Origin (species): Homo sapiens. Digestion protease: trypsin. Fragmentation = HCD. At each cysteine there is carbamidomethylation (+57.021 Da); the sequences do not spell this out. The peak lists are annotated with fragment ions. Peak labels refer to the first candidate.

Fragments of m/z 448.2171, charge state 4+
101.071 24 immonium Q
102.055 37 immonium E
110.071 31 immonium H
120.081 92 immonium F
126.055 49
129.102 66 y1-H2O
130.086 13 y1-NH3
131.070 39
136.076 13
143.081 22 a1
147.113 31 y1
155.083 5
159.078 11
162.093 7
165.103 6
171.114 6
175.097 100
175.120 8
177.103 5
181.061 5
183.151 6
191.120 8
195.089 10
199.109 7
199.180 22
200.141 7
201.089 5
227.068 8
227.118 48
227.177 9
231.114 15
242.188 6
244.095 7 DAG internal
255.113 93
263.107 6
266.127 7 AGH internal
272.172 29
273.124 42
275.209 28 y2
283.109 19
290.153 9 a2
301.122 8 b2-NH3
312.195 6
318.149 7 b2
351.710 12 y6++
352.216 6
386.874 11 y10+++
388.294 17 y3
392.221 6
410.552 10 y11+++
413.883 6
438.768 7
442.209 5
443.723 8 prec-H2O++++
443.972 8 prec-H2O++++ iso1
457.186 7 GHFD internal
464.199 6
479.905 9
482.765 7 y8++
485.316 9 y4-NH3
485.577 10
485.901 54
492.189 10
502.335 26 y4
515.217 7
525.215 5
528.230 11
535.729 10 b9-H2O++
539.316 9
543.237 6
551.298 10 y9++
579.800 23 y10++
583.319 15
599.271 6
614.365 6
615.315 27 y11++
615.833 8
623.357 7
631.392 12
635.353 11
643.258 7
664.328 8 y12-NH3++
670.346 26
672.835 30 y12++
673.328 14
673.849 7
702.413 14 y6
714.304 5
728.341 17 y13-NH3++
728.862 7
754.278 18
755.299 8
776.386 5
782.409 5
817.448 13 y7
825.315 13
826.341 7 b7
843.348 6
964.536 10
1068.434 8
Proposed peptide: [Acetyl]-QFQDAGHFDAENIKK, 0.99
Modifications: acetylation on the N-terminus
Molecular formula: C79H116N22O26
Backbone bonds with an ion: 12 of 14
From protein: Spectrin alpha chain, non-erythrocytic 1 (SPTAN1, Q13813)
Location: 743-757
Stretches of unproven order: Q1-F2, A10-E11